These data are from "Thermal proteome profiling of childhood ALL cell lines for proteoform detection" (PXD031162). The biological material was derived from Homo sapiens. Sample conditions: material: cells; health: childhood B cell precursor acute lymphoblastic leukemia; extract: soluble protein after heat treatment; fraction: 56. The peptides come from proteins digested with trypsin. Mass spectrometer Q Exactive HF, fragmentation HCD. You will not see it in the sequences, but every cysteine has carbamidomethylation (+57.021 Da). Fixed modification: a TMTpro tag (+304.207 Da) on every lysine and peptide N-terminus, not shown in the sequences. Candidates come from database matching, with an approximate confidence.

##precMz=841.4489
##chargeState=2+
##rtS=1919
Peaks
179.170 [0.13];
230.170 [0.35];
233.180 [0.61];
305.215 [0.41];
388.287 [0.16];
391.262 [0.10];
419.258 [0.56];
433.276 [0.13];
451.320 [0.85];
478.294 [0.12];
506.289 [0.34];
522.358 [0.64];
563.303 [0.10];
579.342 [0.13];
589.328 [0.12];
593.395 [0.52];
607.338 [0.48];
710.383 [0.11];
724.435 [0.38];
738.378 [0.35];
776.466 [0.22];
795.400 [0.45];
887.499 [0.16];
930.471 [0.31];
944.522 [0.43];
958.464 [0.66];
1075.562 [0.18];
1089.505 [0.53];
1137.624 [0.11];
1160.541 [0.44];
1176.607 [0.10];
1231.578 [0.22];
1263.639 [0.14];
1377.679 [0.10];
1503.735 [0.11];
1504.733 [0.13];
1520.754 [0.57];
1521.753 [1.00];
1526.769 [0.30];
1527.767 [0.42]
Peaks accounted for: 451.320 (y1 +K); 522.358 (y2 +A); 593.395 (y3 +A); 724.435 (y4 +M); 887.499 (y5 +Y); 944.522 (y6 +G); 1075.562 (y7 +M); 1176.607 (y8 +T); 1263.639 (y9 +S); 419.258 (b1 +N); 506.289 (b2 +S); 607.338 (b3 +T); 738.378 (b4 +M); 795.400 (b5 +G); 958.464 (b6 +Y); 1089.505 (b7 +M); 1160.541 (b8 +A); 1231.578 (b9 +A); 589.328 (b3-H2O); 391.262 (a1); 478.294 (a2); 579.342 (a3); 710.383 (a4); 930.471 (a6); 305.215 (intact tag)
Best match: NSTMGYMAAK, 99%
Modifications: only the fixed ones | Formula: C60[13C]14H122N14[15N]4O21S2 | Calculated mass: 1680.8824 Da | Bond coverage: 9 of 9 | Protein: Heat shock protein HSP 90-alpha (HSP90AA1, P07900) | Location: 622-631 | Taxon: Homo sapiens | Peptide ends: one end was not made by the enzyme | Order taken from the database: none